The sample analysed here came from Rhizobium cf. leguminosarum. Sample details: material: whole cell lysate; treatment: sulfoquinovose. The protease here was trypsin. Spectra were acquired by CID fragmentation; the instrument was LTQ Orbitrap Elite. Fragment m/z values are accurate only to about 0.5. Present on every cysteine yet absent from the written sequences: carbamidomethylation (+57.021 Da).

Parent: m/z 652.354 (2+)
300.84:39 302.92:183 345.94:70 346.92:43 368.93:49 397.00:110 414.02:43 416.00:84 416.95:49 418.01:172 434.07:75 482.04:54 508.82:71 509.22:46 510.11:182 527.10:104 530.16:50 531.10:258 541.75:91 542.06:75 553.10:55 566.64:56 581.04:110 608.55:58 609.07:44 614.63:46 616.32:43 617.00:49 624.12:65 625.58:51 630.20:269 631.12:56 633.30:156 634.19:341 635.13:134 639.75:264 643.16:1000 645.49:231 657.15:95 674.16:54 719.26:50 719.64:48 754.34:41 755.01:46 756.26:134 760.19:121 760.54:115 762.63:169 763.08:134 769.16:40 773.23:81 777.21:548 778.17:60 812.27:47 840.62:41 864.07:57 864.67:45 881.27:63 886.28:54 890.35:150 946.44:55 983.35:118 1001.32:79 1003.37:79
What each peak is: y2 +QR at 302.92 | y3 +D at 418.01 | y4 +I at 531.10 | y5 +V at 630.20 | y6 +F at 777.21 | y7 +L at 890.35 | y8 +L at 1003.37 | b4 at 414.02 | b5 +L at 527.10 | b6 +F at 674.16 | b7 +V at 773.23 | b8 +I at 886.28 | b9 +D at 1001.32 | y6-NH3 at 760.19 | b4-NH3 at 397.00 | b5-NH3 at 510.11 | b6-NH3 at 657.15 | b7-NH3 at 756.26 | b9-H2O at 983.35 | precursor-H2O²⁺ at 643.16 | y5 iso1 at 631.12 | y6 iso1 at 778.17
Likeliest peptide: QGDLLFVIDQR
Certainty: 99%
PTMs: none
Elemental formula: C58H94N16O18
Intensity explained: 53%
Bond coverage: 7 of 10
Measured neutral mass: 1302.693 Da
Order taken from the database: Q1-D3, Q10-R11